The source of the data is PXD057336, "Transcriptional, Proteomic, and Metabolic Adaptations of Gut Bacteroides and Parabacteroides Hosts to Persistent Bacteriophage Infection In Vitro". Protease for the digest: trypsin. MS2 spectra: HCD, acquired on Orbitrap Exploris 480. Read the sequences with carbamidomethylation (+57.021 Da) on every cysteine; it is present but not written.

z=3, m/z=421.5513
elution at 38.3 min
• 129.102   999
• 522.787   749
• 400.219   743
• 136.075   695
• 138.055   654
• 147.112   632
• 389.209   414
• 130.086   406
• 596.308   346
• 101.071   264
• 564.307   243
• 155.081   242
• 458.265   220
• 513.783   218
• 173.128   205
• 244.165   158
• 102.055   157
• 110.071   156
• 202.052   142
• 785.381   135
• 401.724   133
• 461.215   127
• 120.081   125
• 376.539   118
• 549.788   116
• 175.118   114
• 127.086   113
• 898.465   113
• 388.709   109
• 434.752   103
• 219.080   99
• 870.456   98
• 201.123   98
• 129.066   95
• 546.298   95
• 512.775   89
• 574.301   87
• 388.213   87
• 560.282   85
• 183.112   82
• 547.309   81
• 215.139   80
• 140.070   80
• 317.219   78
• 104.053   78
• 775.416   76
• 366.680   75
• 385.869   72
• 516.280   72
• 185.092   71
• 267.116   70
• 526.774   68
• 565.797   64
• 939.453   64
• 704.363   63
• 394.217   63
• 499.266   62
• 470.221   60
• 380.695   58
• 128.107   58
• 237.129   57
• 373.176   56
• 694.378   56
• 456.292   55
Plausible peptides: {"AM[+15.9949]ELAREEGIK": "secure, 99%"}
Modifications: oxidation on M2 | Monoisotopic mass: 1261.6336 Da | Cleavages seen: 6 of 10 | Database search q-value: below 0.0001 | Neutral mass: 1261.632 Da | Order not fixed by the main ion series: A5-E8, G9-I10
What each peak is:
* 102.06 = imm. E
* 104.05 = imm. M
* 129.10 = y1-H2O
* 130.09 = y1-NH3
* 147.11 = y1
* 155.08 = b2-CH4SO
* 219.08 = b2
* 317.22 = y3
* 400.22 = precursor-CH4SO+++
* 401.72 = y7++
* 458.27 = y8++
* 513.78 = y9-H2O++
* 522.79 = y9++
* 564.31 = y10-CH4SO++
* 596.31 = y10++
* 939.45 = b9-CH4SO